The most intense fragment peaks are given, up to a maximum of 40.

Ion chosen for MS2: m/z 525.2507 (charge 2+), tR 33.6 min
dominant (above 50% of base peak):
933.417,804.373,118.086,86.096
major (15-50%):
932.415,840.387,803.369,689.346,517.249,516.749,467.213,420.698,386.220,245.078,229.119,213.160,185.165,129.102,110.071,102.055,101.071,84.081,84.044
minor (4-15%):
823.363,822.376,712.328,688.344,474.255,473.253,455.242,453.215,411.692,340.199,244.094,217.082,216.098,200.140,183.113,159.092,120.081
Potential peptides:
#1 KAWSSQDEV [confident]
PTMs: none
Elemental formula: C45H68N12O17
Calculated monoisotopic mass: 1048.4825 Da
Precursor error: +4.1 ppm
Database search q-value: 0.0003
Protein: Pleckstrin homology domain-containing family G member 3 (PLEKHG3, A1L390)
Location: 429-437
Protein's organism: Homo sapiens
Order not shown by the fragments: K1-A2, S5-Q6
Ion assignments:
E-H2O immonium 84.044
K-NH3 immonium 84.081
Q immonium 101.071
E immonium 102.055
y1 118.086
W immonium 159.092
b2-NH3 183.113
b2 200.140
y2-H2O 229.119
b3 386.220
b4-H2O 455.242
b4 473.253
b6 688.344
b7 803.369
b8 932.415

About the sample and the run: The sample was sourced from Homo sapiens. Recorded for this sample: run type: fraction series; strain: SK-N-MC expressing HLA-A*02:01; material: cells; health: Ewing sarcoma; treatment: interferon gamma; dose: 100 IU/mL; time: 24 h; extract: HLA class I peptides (bb7.2 immunoprecipitation); fraction: 2. No enzymatic digestion preceded the measurement of these peptides. The instrument in this experiment was Orbitrap Fusion; ions were fragmented by HCD.